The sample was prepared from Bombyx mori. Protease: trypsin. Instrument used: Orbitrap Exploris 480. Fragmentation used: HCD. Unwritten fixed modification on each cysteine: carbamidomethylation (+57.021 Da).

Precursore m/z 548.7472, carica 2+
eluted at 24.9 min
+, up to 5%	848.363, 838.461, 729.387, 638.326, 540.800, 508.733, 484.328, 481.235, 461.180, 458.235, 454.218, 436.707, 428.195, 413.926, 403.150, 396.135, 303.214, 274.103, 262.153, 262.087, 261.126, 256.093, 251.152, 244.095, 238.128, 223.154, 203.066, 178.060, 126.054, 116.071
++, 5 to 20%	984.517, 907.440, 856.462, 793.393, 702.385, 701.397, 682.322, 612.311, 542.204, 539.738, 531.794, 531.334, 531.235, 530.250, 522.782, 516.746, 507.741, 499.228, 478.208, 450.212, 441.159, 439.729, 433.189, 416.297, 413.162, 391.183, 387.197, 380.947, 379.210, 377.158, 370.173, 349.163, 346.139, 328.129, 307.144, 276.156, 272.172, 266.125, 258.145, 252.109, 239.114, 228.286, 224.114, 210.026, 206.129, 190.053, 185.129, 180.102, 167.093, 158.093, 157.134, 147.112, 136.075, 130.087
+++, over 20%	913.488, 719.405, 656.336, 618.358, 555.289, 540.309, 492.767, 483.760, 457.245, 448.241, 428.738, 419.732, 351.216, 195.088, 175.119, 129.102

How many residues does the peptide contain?
The peptide has 9 residues.

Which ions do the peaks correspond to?
y(1) (175.12), y(3) (387.20), y(4) (458.24), y(5) (555.29), y(6) (656.34), y(7) (793.39), y(8) (907.44), y(8) 2+ (454.22), b(1) (190.05), b(3) (441.16), b(4) (542.20), y(1)-NH3 (158.09), y(3)-NH3 (370.17), y(6)-H2O (638.33), b(3)-CH4SO (377.16), b(4)-CH4SO (478.21), a(3) (413.16), precursor-CH4SO 2+ (516.75), precursor-H2O 2+ (539.74), internal-NHTP (450.21)

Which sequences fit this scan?
[Acetyl]-M[Oxidation]NHTPAPDR
Match probability: 99%

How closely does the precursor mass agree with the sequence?
Calc. m/z 548.7456, error +2.8 ppm.

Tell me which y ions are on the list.
y1, y3, y4, y5, y6, y7 and y8.